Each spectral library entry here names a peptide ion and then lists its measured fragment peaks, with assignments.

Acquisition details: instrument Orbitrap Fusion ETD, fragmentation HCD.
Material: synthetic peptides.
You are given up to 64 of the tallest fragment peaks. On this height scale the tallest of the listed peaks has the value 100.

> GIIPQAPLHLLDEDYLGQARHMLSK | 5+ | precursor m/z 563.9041
110.071 51 [immonium H]
120.081 87
129.103 22 [y(1)-18]
136.075 55 [immonium Y]
143.117 67 [a(2)]
147.113 20 [y(1)]
148.061 9
171.112 36 [b(2)]
175.119 9
183.149 8
199.181 8
201.123 9
211.144 10
213.161 9
226.118 44
227.177 20
233.166 9
234.145 26 [y(2)]
260.198 8
261.161 10
284.197 18 [b(3)]
295.129 11
297.157 18 [internal PQA]
322.679 64
379.224 28
390.241 18
447.222 9
493.282 9
493.777 11
507.292 33 [internal PQAPL]
514.276 69 [y(9)(2+)]
515.794 9
546.283 8
558.297 10
570.819 33 [y(10)(2+)]
571.320 36 [y(10)(2+) isotope]
615.315 47 [y(5)]
629.828 26
630.075 10
633.834 57
634.079 100
634.330 89
644.351 11 [internal PQAPLH]
652.344 31 [y(11)(2+)]
652.855 21 [y(11)(2+) isotope]
686.017 8
709.874 9 [y(12)(2+)]
746.380 31
765.391 9 [y(13)-18(2+)]
769.733 18 [y(20)(3+)]
770.070 44 [y(20)(3+) isotope]
806.429 16
806.748 21
807.076 38
831.894 31 [y(14)(2+)]
832.415 29
888.441 38 [y(15)(2+)]
888.937 49 [y(15)(2+) isotope]
912.487 9
944.985 17 [y(16)(2+)]
945.478 31 [y(16)(2+) isotope]
945.995 22 [y(16)(2+) 2nd isotope]
1027.532 11 [y(9)]
1028.521 9 [y(9) isotope]
Estimated probability: 0.99